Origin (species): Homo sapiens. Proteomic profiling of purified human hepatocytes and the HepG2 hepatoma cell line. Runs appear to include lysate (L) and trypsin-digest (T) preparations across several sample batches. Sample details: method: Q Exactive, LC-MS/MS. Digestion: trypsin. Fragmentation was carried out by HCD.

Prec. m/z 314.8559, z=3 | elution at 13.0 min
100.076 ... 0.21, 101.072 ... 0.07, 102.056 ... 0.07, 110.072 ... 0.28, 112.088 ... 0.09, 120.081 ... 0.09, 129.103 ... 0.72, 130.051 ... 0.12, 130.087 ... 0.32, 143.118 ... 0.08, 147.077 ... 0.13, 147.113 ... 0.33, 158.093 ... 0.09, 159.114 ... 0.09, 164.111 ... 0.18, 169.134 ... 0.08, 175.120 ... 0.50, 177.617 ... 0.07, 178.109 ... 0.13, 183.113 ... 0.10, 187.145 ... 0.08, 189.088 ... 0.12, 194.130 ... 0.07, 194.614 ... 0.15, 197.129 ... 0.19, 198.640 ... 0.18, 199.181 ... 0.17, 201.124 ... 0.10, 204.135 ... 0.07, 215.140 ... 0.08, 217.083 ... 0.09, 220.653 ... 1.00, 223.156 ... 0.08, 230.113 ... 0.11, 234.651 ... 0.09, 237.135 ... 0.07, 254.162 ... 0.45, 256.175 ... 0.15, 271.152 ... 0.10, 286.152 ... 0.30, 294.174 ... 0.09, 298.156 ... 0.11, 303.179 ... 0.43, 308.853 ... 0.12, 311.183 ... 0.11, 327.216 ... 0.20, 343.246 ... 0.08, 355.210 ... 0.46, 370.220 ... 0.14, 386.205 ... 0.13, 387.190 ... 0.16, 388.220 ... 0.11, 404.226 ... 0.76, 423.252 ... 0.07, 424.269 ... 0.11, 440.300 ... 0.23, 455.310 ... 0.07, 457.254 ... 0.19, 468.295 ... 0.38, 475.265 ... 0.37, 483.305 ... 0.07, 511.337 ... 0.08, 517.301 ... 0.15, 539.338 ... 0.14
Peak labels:
175.120 → y1 +R
303.179 → y2 +Q
404.226 → y3 +T
475.265 → y4 +A
423.252 → y7(2+) +RTL
254.162 → b2 +PR
355.210 → b3 +T
178.109 → b3(2+)
468.295 → b4 +L
234.651 → b4(2+)
539.338 → b5 +A
158.093 → y1-NH3
286.152 → y2-NH3
457.254 → y4-H2O
237.135 → b2-NH3
327.216 → a3
440.300 → a4
511.337 → a5
308.853 → precursor-H2O(3+)
101.072 → Q immonium
112.088 → R-NH3 immonium
Peptide: PRTLATQR
Confidence in the match: high
Elemental formula: C39H71N15O12
Monoisotopic mass: 941.5407 Da
Precursor error: +5.5 ppm
Species: Homo sapiens
Precursor neutral mass: 941.546 Da
Residues the ladder does not order: none